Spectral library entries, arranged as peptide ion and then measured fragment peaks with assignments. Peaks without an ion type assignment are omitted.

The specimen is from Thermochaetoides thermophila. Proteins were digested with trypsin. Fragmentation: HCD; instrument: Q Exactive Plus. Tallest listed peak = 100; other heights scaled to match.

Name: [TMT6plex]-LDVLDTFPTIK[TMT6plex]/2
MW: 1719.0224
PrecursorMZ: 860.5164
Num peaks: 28
120.080 6 imm F
230.169 39 tag ion
315.258 12 a1
343.253 21 b1
376.274 43 y1
458.280 59 b2
489.358 12 y2
529.356 5 a3
557.349 28 b3
670.435 19 b4
687.458 100 y4
785.459 68 b5
834.528 26 y5
851.515 22 p-H2O(2+)
858.505 5 a6
868.494 10 b6-H2O
886.505 23 b6
935.574 41 y6
1005.576 10 a7
1015.567 12 b7-H2O
1033.574 36 b7
1050.603 20 y7
1163.681 18 y8
1213.670 6 b9-H2O
1231.673 9 b9
1262.752 15 y9
1344.748 9 b10
1377.773 15 y10
Conf.: 99%

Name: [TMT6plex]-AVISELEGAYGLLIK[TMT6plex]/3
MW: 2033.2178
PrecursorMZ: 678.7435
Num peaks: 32
136.075 35 imm Y
187.071 4 internal EG
221.091 5 internal YG
230.169 9 tag ion
243.133 6 internal EL
292.128 3 internal GAY
300.154 5 internal LEG
334.175 3 internal YGL
349.149 3 internal GAYG
376.274 72 y1
400.274 7 b2
489.358 100 y2
513.358 19 b3
582.380 3 b4-H2O
600.391 7 b4
602.442 59 y3
711.423 8 b5-H2O
715.526 14 y4
729.433 60 b5
772.547 48 y5
824.507 6 b6-H2O
842.516 28 b6
935.611 15 y6
971.557 19 b7
1028.577 23 b8
1063.668 5 y8
1071.621 4 a9
1081.607 6 b9-H2O
1099.616 43 b9
1262.674 4 b10
1319.700 15 b11
1432.785 3 b12
Conf.: 99%

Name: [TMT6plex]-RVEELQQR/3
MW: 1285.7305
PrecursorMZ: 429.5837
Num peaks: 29
112.087 24 imm R-NH3
158.093 26 y1-NH3
175.119 100 y1
193.640 29 b1(2+)
230.170 30 tag ion
286.151 25 y2-NH3
303.178 39 y2
307.695 36 b3(2+)
372.216 93 b4(2+)
414.209 42 y3-NH3
423.581 10 p-H2O(3+)
423.911 16 p-NH3(3+)
431.236 90 y3
468.313 70 b2-NH3
492.788 82 b6(2+)
527.295 12 y4-NH3
544.321 89 y4
548.304 28 b7-NH3(2+)
556.819 23 b7(2+)
597.356 64 b3-NH3
655.352 15 y5-H2O
673.363 60 y5
726.400 70 b4-NH3
743.426 28 b4
802.405 29 y6
839.483 10 b5-NH3
856.512 22 b5
901.475 27 y7
984.571 13 b6
Conf.: 99%